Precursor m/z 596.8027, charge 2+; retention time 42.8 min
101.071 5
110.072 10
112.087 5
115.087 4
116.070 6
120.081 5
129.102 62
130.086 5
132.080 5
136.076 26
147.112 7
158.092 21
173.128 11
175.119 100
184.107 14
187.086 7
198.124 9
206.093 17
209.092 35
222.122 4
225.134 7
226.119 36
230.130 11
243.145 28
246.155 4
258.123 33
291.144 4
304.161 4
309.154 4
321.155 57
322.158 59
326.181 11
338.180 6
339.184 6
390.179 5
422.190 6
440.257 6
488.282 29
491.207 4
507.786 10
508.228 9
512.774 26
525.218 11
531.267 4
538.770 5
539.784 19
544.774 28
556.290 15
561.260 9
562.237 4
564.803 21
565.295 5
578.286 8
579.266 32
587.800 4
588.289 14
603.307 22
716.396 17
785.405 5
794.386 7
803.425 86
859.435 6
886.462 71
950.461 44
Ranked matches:
#1 NKM(ox)SLDAIER, probability 0.99
Molecular formula: C48H85N15O18S
Calculated monoisotopic mass: 1191.5918 Da
Error: -0.8 ppm
Explained intensity: 48%
Backbone bonds with an ion: 8 of 9
Protein: Carnitine O-palmitoyltransferase 1, muscle isoform (Cpt1b, Q924X2)
Protein positions: 405-414
Taxon: Mus musculus
Ion assignments: 175.119: y1, 304.161: y2, 488.282: y4, 603.307: y5, 716.396: y6, 803.425: y7, 950.461: y8, 539.784: y9²⁺, 243.145: b2, 390.179: b3, 158.092: y1-NH3, 886.462: y8-CH4SO, 507.786: y9-CH4SO²⁺, 531.267: y9-NH3²⁺, 225.134: b2-H2O, 226.119: b2-NH3, 326.181: b3-CH4SO, 564.803: precursor-CH4SO²⁺, 587.800: precursor-H2O²⁺, 588.289: precursor-NH3²⁺, 112.087: imm. R-NH3

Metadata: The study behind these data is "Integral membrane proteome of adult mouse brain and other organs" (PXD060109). Source species: Mus musculus. Experimental condition: genotype: wild type; material: heart; extract: integral membrane fraction (carbonate-extracted); time: adult. Enzyme: trypsin.